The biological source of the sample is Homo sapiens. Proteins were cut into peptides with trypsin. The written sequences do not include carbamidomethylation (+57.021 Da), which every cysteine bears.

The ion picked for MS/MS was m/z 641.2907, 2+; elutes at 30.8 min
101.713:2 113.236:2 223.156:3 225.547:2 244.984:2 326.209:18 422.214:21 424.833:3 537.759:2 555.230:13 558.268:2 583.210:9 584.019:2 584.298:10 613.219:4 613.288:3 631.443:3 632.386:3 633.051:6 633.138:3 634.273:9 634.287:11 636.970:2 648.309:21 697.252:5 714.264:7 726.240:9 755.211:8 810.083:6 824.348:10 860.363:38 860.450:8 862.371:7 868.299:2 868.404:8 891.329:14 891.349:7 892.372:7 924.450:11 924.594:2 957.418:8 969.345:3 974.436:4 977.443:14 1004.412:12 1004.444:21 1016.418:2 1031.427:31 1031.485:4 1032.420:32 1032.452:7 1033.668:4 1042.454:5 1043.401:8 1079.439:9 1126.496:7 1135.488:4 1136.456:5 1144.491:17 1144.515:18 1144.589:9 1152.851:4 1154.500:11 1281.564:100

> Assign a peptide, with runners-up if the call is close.
#1 HIGNPEY(ph)LMK: confident

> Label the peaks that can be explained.
1281.56: parent
860.36: y6
1031.43: y8
648.31: b6
422.21: b4
1144.52: y9
1004.41: b8
634.27: y4
1126.50: y9-H2O
891.35: b7
223.16: a2

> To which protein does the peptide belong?
Centrosomal protein of 41 kDa (CEP41, Q9BYV8), residues 6 to 15.

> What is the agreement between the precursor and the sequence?
The calculated m/z equals 641.2885; accordingly, the error equals +3.4 ppm.

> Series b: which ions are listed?
b4, b6, b7 and b8.

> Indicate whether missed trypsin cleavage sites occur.
None were missed.